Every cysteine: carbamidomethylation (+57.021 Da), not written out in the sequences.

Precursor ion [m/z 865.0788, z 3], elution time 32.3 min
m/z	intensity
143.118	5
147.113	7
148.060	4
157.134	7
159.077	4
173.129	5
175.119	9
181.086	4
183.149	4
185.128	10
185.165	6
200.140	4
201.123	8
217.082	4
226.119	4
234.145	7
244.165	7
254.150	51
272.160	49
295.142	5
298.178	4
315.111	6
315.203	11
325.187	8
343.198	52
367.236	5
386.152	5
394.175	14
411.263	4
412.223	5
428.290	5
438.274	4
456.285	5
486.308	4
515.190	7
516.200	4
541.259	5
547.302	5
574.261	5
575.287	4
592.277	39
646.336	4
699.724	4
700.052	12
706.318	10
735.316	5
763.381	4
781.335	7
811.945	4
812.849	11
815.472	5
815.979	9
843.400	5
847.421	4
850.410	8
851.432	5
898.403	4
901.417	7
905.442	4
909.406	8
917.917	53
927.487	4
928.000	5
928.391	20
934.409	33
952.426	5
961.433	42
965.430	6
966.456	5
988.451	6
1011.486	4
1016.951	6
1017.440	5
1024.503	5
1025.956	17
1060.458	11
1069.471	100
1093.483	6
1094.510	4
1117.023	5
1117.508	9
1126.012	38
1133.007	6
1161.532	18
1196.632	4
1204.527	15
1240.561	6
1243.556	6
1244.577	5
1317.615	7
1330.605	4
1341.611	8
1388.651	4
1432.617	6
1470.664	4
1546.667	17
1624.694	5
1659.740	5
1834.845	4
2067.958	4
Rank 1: ASLAISESPLGTCTRDPMNPTCSK
Estimated confidence: secure, 99%
Calculated monoisotopic mass: 2592.1982 Da | Bond coverage: 14 of 23 | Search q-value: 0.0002 | Observed mass: 2592.215 Da
Peak labels:
- 147.113: y_1
- 157.134: int(LA-CO)
- 159.077: b_2
- 173.129: int(SL-CO)
- 185.128: int(LA)
- 201.123: int(SL)
- 217.082: int(SE)
- 234.145: y_2
- 244.165: a_3
- 254.150: b_3-H2O
- 272.160: b_3
- 298.178: int(SPL)
- 315.203: a_4
- 325.187: b_4-H2O
- 343.198: b_4
- 394.175: y_3
- 428.290: a_5
- 438.274: b_5-H2O
- 456.285: b_5
- 574.261: y_5-H2O
- 592.277: y_5
- 706.318: y_6
- 812.849: y_14^2
- 909.406: y_16-NH3^2
- 917.917: y_16^2
- 934.409: y_8
- 952.426: y_17-H2O^2
- 961.433: y_17^2
- 1016.951: y_18-H2O^2
- 1017.440: y_18-NH3^2
- 1025.956: y_18^2
- 1060.458: y_19-H2O^2
- 1069.471: y_19^2
- 1117.508: y_20-NH3^2
- 1126.012: y_20^2
- 1161.532: y_21^2
- 1624.694: y_14

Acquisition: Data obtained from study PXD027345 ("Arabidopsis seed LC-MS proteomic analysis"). Taxon: Arabidopsis thaliana. Conditions of this sample: strain: Columbia-0; material: germinating seeds; genotype: wild type; extract: total protein, chloroform/methanol precipitation, tryptic digest. Digestion: trypsin. Instrument: Q Exactive HF (fragmentation by HCD).